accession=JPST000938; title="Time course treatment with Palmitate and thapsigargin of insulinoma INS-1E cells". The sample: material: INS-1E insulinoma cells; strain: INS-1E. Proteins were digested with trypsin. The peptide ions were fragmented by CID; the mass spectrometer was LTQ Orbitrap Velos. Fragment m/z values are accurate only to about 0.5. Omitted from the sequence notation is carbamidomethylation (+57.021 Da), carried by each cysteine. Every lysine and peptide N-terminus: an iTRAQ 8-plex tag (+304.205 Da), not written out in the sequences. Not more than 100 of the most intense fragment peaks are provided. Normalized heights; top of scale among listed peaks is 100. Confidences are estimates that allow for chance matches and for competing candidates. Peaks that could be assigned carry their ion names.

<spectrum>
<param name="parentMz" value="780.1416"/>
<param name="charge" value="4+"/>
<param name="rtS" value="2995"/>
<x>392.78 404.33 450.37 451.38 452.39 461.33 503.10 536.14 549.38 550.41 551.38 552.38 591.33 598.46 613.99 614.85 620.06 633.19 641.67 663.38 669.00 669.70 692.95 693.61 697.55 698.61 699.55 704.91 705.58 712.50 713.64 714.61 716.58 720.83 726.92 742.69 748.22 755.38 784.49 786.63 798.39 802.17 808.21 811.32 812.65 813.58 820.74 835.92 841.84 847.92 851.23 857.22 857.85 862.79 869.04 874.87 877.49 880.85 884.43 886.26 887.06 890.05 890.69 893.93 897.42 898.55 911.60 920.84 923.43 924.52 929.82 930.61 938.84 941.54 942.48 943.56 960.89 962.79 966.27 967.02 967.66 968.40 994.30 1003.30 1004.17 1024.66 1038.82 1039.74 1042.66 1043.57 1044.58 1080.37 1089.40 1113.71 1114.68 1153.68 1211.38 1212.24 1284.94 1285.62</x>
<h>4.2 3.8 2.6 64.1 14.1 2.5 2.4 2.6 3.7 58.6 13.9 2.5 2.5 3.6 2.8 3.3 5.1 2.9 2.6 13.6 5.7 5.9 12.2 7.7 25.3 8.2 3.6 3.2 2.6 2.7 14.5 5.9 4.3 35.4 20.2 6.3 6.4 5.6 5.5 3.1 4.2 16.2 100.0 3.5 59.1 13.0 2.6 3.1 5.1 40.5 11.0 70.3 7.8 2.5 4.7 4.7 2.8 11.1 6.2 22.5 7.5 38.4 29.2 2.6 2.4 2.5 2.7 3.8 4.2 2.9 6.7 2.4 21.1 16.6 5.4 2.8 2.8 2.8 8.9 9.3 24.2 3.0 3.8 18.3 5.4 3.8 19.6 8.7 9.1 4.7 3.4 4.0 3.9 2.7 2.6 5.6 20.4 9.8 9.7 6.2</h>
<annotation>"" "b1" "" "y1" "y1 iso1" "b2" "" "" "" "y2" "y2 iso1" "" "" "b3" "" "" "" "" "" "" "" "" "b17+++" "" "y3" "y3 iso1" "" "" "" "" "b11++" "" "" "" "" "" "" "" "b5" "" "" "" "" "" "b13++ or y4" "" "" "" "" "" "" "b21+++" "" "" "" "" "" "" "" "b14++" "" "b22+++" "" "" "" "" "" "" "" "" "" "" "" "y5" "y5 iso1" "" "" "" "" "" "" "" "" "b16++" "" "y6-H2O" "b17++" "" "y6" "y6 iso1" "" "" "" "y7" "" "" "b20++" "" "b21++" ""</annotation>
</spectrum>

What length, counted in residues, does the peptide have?
23 residues.

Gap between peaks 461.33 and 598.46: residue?
A difference of 137.13 is observed; it matches histidine (H), residue mass 137.06.

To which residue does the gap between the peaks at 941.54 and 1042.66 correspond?
Gap 101.12: threonine (T), residue mass 101.05.

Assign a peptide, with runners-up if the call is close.
1) VGHGEPSDRADVVM(ox)SM(ox)ATEDFVK, 99%

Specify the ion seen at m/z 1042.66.
The ion y6 accounts for m/z 1042.66: the last 6 residues (TEDFVK), charge 1+.

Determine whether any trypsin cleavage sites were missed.
1 left uncut: after R9.

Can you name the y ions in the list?
y1, y2, y3, y5, y6 and y7.